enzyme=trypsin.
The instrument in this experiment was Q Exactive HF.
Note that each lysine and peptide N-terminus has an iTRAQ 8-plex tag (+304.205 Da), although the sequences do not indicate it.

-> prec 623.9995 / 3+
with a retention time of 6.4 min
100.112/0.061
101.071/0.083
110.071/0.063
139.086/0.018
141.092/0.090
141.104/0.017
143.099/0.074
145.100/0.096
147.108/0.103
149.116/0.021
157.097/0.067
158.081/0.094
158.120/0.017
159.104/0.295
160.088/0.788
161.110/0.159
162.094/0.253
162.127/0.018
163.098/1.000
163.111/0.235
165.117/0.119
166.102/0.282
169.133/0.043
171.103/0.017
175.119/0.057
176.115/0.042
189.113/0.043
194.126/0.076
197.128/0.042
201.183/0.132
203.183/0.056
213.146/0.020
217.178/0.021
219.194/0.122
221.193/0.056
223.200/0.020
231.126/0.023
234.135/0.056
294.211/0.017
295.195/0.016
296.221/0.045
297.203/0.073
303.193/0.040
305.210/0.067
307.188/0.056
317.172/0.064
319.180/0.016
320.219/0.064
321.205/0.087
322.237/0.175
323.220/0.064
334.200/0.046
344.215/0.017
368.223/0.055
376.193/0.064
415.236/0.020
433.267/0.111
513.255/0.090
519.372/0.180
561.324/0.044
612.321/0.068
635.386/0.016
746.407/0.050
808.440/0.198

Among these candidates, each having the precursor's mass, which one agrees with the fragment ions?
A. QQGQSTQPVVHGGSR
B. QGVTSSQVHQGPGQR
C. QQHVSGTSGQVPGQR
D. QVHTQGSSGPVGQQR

Candidate A.

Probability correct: 99%
What each peak is: 101.071 is Imm-Q; 110.071 is Imm-H; 160.088 is y3 2+; 175.119 is y1; 305.210 is whole tag; 376.193 is y4; 433.267 is b1; 513.255 is y5; 561.324 is b2; 612.321 is y6; 746.407 is b4; 808.440 is y8